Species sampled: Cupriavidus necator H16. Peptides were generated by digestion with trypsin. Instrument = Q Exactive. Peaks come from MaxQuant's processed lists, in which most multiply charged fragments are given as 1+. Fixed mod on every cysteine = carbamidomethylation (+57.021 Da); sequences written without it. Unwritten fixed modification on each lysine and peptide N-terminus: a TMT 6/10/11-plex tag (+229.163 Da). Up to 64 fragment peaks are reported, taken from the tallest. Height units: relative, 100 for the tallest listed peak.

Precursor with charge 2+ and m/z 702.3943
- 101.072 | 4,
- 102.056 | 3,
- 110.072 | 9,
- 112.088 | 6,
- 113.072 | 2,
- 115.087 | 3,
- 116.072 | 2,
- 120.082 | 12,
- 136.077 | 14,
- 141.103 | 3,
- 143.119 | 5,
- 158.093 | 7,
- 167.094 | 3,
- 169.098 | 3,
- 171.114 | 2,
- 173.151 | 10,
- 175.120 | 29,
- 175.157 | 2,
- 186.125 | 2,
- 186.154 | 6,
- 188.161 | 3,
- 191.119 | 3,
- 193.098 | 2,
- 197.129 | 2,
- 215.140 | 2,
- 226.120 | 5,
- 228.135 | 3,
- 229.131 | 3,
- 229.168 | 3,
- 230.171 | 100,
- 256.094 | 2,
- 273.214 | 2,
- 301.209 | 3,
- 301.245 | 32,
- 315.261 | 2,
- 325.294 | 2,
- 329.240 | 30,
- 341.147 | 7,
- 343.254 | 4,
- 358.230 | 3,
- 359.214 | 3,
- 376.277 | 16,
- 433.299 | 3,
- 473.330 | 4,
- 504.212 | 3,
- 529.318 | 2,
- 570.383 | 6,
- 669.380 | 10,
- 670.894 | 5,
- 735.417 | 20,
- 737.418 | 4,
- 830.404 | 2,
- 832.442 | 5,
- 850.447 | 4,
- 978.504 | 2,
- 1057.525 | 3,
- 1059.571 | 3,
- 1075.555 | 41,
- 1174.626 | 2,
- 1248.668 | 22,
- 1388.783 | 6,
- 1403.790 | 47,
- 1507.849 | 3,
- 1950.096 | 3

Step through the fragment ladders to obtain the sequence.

Given a precursor m/z of 702.3943 and a charge of 2+, the neutral mass equals 1402.774 Da.

Series: y; read from: C-terminus; start: water plus a proton (19.018):
y1 175.120: +156.102 = R
y? 735.417: +560.297 = a gap of unknown composition
y? 850.447: +115.030 = D
y? 978.504: +128.057 = Q
y? 1075.555: +97.051 = P
Interval from the last y ion to the full peptide (MH+): 328.23 = V with the terminal +229.16

b ions: N-terminus first, starting mass one proton (1.007):
b1 329.240: +328.233 = V with the terminal +229.16
b? 669.380: +340.140 = a gap of unknown composition
b? 832.442: +163.062 = Y
b? 1059.571: +227.129 = a gap, perhaps A + R, or L/I + N, or Q + V
Difference between MH+ less water and the last b ion: 326.20 = a gap of unknown composition

Between the cleavages of b 1059.571 and y 175.120, by the precursor mass: 170.10 = a gap, perhaps A + V, or G + L/I

From these steps alone: VPQDY[gap 227.129][gap 170.10]R.

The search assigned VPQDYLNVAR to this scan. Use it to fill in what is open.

227.129 Da is LN, whose residues add up to 227.127.
170.10 Da is VA, whose residues add up to 170.106.
Peptide mass: 1402.777 Da (calculated).

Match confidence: 0.99
What each peak is:
101.07  immonium Q
112.09  immonium R-NH3
136.08  immonium Y
158.09  y1-NH3+
175.12  y1+
229.13  y2-NH3+
230.17  tag ion
301.25  a1+
329.24  b1+
341.15  int. PQD
504.21  int. PQDY
669.38  b4+
735.42  y6+
832.44  b5+
850.45  y7+
978.50  y8+
1059.57  b7+
1075.56  y9+
1403.79  precursor+